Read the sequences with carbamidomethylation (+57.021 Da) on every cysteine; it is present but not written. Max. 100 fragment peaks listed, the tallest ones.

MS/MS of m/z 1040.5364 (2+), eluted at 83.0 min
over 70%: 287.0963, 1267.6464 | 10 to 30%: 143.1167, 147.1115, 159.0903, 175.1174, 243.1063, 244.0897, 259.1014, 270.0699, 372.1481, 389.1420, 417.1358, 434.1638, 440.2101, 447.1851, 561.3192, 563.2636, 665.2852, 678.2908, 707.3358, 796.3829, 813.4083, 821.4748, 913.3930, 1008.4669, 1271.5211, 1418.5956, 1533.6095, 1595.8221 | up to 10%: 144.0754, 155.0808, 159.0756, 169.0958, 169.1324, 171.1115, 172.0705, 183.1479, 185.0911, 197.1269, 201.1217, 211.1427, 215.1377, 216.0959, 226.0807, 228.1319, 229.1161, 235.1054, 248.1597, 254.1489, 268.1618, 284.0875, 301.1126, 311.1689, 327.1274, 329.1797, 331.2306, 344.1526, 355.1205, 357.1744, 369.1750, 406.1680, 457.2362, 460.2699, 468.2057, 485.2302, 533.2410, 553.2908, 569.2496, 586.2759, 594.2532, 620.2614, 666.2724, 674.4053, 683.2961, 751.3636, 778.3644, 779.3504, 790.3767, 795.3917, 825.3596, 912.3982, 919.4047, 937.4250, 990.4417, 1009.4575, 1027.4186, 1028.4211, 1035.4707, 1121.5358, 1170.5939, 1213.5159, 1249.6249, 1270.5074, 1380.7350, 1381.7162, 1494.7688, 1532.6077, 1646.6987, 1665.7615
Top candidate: AGNELTNLPSFDFLTEAIK
Confidence: very strong
Modifications: none
Monoisotopic mass: 2079.0524 Da
Precursor mass error: +2.8 ppm
Intensity explained: 37%
Assignments: y11+ = 1267.6464, y14+ = 1595.8221, b8+ = 813.4083, y5+ = 561.3192, b8-NH3+ = 796.3829, b4+ = 372.1481, b3+ = 243.1063, PSFD internal = 447.1851, PSFDFL internal = 707.3358, y1+ = 147.1115, y7+ = 821.4748, b7-NH3+ = 683.2961, y13+ = 1494.7688, GNE internal = 301.1126, a5+ = 457.2362, LTN-H2O internal = 311.1689, b5-NH3+ = 468.2057, y12+ = 1380.7350, LTN internal = 329.1797, PSFDF internal = 594.2532, y6+ = 674.4053, NEL internal = 357.1744, y4+ = 460.2699, y3+ = 331.2306, b8-H2O+ = 795.3917, b4-NH3+ = 355.1205, b6-NH3+ = 569.2496, b6+ = 586.2759, b3-NH3+ = 226.0807, a4+ = 344.1526, b5+ = 485.2302, y10+ = 1170.5939, y11-H2O+ = 1249.6249

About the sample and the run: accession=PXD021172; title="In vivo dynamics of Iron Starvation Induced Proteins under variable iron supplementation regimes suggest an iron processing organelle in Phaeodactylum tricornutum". The analysed material came from Phaeodactylum tricornutum. The sample: material: cells. Enzyme used for proteolysis: trypsin. The data come from Q Exactive Plus.